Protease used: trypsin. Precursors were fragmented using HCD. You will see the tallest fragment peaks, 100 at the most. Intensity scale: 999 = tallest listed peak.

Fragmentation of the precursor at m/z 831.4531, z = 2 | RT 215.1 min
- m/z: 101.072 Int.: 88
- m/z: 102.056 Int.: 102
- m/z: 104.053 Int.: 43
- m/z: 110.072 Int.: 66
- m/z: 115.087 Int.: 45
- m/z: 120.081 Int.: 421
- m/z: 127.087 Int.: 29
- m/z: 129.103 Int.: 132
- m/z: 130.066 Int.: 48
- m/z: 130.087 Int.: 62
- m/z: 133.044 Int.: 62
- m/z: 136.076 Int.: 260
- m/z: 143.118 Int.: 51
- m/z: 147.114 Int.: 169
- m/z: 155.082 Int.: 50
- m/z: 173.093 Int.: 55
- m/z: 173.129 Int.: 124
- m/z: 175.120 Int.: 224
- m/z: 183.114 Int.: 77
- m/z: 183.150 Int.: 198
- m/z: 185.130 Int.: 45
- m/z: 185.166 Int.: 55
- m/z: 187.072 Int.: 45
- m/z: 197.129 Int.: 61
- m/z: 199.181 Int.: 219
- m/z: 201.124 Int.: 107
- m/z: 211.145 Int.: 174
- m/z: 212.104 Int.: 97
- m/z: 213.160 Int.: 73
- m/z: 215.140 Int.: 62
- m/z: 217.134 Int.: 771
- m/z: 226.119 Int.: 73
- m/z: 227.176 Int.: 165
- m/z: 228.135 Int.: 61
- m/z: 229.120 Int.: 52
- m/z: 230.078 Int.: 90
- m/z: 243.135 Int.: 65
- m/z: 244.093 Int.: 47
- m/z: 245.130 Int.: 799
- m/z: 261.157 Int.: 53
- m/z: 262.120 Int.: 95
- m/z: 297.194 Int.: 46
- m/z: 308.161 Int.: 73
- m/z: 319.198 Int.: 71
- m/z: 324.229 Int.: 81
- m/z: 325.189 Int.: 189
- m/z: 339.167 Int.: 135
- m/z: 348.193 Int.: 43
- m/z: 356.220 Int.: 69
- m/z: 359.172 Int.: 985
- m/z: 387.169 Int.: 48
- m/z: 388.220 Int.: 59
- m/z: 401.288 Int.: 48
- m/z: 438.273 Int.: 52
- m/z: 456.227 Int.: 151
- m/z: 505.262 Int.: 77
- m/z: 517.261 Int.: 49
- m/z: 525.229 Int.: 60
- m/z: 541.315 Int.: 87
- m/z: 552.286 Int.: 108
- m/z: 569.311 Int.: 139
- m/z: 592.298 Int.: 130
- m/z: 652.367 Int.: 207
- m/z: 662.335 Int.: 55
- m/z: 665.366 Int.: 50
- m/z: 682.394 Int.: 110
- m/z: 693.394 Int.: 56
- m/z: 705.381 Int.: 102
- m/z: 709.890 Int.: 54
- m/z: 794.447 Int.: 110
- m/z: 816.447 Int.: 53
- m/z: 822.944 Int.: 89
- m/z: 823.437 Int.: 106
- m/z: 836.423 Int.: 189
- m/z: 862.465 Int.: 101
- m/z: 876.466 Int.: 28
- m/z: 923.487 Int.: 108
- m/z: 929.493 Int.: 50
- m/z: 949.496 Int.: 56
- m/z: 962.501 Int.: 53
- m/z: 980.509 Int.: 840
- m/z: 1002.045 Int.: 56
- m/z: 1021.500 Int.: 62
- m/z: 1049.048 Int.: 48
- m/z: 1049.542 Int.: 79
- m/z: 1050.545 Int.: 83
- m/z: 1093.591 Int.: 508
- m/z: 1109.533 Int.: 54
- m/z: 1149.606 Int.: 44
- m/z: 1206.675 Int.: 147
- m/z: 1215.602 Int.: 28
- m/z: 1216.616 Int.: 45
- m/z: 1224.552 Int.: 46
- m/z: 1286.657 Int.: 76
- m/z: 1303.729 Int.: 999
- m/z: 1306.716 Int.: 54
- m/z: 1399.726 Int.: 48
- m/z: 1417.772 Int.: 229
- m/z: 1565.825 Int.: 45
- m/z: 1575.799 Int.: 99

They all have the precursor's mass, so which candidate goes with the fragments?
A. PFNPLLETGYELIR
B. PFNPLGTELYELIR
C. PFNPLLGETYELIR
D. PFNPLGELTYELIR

Choice C, PFNPLLGETYELIR. b and y ions with a match: 14 for A, 12 for B, 16 for C and 13 for D.

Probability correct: 99%
Peak labels: 102.056 [imm E], 120.081 [imm F], 136.076 [imm Y], 175.120 [y1], 183.150 [internal PL-CO], 187.072 [internal GE], 199.181 [internal LL-CO], 211.145 [internal PL], 212.104 [internal NP], 215.140 [internal EL-CO], 217.134 [a2], 227.176 [internal LL], 243.135 [internal EL], 245.130 [b2], 262.120 [internal FN], 324.229 [internal PLL], 325.189 [internal NPL], 356.220 [internal ELI], 359.172 [b3], 401.288 [y3], 438.273 [internal NPLL], 456.227 [b4], 541.315 [a5], 552.286 [b5-NH3], 569.311 [b5], 652.367 [y11++], 665.366 [b6-NH3], 682.394 [b6], 693.394 [y5], 794.447 [y6], 822.944 [prec-NH3++], 923.487 [y7], 962.501 [y8-H2O], 980.509 [y8], 1093.591 [y9], 1206.675 [y10], 1303.729 [y11], 1417.772 [y12]